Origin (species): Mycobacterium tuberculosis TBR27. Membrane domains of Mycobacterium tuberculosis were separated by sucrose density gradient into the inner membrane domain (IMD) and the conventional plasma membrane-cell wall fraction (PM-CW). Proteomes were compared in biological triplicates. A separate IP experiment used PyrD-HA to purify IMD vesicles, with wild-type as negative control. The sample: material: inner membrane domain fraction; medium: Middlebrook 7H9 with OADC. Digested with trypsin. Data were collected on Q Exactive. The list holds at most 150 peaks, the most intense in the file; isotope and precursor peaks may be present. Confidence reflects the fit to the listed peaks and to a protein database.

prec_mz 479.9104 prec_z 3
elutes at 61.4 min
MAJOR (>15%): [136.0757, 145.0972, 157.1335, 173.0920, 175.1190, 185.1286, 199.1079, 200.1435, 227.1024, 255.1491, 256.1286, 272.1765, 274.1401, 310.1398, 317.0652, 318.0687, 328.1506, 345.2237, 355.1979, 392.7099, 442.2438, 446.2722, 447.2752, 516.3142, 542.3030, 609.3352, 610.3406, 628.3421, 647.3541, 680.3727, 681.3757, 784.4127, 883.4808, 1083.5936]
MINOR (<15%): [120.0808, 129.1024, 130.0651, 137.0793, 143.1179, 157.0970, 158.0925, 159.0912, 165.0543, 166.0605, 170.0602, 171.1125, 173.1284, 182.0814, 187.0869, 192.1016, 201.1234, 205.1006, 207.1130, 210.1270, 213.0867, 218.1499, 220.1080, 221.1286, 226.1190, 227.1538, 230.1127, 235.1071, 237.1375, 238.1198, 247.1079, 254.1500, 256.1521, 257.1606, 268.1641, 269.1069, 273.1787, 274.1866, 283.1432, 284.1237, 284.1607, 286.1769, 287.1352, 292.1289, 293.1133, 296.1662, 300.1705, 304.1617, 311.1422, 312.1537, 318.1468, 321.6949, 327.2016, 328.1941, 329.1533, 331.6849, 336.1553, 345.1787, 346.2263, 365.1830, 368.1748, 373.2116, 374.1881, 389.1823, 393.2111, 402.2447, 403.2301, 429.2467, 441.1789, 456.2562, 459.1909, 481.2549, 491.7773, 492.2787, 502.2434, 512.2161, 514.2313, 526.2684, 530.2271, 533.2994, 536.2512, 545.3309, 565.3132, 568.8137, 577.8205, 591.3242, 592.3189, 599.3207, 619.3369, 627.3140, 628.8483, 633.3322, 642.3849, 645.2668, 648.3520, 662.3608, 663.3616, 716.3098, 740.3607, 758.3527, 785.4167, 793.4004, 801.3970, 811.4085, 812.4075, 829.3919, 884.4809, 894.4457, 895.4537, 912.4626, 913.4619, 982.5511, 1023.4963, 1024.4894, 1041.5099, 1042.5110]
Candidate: WLPETMAYTAVR
How sure: 0.99
Mods: none; Chemical formula: C66H100N16O18S; Monoisotopic mass: 1436.7122 Da; Precursor mass error: -2.0 ppm; Intensity explained: 40%; Protein's organism: Mycobacterium tuberculosis; Precursor neutral mass: 1436.709 Da
Explained peaks:
- y1, 175.1190
- y2, 274.1866
- y3, 345.2237
- y4, 446.2722
- y5, 609.3352
- y6, 680.3727
- y7, 811.4085
- y8, 912.4626
- y9, 1041.5099
- b2, 300.1705
- b4, 526.2684
- b5, 627.3140
- b6, 758.3527
- b7, 829.3919
- y1-NH3, 158.0925
- y2-NH3, 257.1606
- y3-NH3, 328.1941
- y4-NH3, 429.2467
- y5-H2O, 591.3242
- y5-H2O++, 296.1662
- y6-H2O, 662.3608
- y6-H2O++, 331.6849
- y7-H2O, 793.4004
- y8-H2O, 894.4457
- y9-H2O, 1023.4963
- a2, 272.1765
- a5, 599.3207
- a7, 801.3970
- PET-H2O internal, 310.1398
- AYT-H2O internal, 318.1468
- PET internal, 328.1506
- AYT internal, 336.1553
- PETM internal, 459.1909
- PETMA internal, 530.2271
- imm Y, 136.0757
- imm W, 159.0912
- imm Y iso1, 137.0793
- a2 iso1, 273.1787
- PET-H2O internal iso1, 311.1422
- PET internal iso1, 329.1533
- y3 iso1, 346.2263
- y4 iso1, 447.2752
- y5-H2O iso1, 592.3189
- y5 iso1, 610.3406
- y6-H2O iso1, 663.3616
- y6 iso1, 681.3757
- y7 iso1, 812.4075
- y8-H2O iso1, 895.4537
- y8 iso1, 913.4619
- y9-H2O iso1, 1024.4894
- y9 iso1, 1042.5110
Likely also present: AITATVVHMLVER [z=3] - b2 185.1286, b3 286.1769, y2 304.1617, y3 403.2301, y4 516.3142, y5 647.3541, y6 784.4127, y7 883.4808, y8 982.5511, y9 1083.5936